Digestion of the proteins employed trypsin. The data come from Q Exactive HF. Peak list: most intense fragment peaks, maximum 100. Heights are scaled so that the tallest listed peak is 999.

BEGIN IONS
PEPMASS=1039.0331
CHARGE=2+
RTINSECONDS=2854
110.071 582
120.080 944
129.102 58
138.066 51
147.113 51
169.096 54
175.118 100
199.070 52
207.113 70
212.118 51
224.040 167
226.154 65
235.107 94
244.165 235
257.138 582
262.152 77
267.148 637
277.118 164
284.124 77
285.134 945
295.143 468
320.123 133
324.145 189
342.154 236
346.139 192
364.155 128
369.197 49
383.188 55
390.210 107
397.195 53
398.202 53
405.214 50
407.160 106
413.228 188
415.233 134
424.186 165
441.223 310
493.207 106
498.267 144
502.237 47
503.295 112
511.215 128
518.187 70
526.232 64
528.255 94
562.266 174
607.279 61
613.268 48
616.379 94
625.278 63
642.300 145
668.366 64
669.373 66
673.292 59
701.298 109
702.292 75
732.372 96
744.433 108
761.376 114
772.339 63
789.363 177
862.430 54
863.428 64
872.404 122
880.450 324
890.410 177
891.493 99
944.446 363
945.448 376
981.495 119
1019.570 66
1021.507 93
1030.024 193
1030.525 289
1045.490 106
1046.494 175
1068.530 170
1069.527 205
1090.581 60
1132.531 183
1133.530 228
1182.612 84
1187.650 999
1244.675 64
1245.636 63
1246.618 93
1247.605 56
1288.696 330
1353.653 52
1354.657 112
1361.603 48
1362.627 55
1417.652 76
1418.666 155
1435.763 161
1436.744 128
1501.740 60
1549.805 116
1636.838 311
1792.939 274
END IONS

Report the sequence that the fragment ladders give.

Precursor m/z 1039.0331 at 2+ works out to 2076.052 Da neutral mass.

y series, read from the C-terminus, beginning at water plus a proton (19.018):
y1 175.118: +156.100 = R
y2 262.152: +87.034 = S
y3 390.210: +128.058 = Q
y4 503.295: +113.085 = L/I
y5 616.379: +113.084 = L/I
y6 744.433: +128.054 = Q
y7 891.493: +147.060 = F
y8 1019.570: +128.077 = Q
y10 1187.650: +168.080 = a gap that could be A + P
y11 1288.696: +101.046 = T
y12 1435.763: +147.067 = F
y13 1549.805: +114.042 = N
y14 1636.838: +87.033 = S
y? 1792.939: +156.101 = a gap that could be R, or G + V
Whole peptide (MH+) minus the last y ion: 284.12 = a gap that could be F + H

b series | from N-terminus | start H+ (1.007):
b2 285.134: +284.127 = a gap that could be F + H
b3 342.154: +57.020 = G
b4 441.223: +99.069 = V
b5 528.255: +87.032 = S
b6 642.300: +114.045 = N
b7 789.363: +147.063 = F
b8 890.410: +101.047 = T

Combined: <gap 284.127>GVSNFT<gap 168.080>QFQLLQSR. These steps give only the mass of each gap. L is written for L/I.

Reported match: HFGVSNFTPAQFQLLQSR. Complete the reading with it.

284.127 = HF (calculated 284.127)
168.080 = PA (calculated 168.090)
Its calculated mass is 2076.054 Da, and the precursor gives 2076.052.

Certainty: 99%
Fragment assignments: 175.118 [y(1)], 262.152 [y(2)], 390.210 [y(3)], 503.295 [y(4)], 616.379 [y(5)], 744.433 [y(6)], 891.493 [y(7)], 1019.570 [y(8)], 1187.650 [y(10)], 1288.696 [y(11)], 1435.763 [y(12)], 1549.805 [y(13)], 1636.838 [y(14)], 1792.939 [y(16)], 285.134 [b(2)], 342.154 [b(3)], 441.223 [b(4)], 528.255 [b(5)], 642.300 [b(6)], 789.363 [b(7)], 890.410 [b(8)], 324.145 [b(3)-H2O], 625.278 [b(6)-NH3], 772.339 [b(7)-NH3], 872.404 [b(8)-H2O], 257.138 [a(2)], 413.228 [a(4)], 1030.024 [p-H2O^2], 1030.525 [p-NH3^2], 169.096 [internal PA], 398.202 [internal TPAQ], 110.071 [H immonium], 120.080 [F immonium]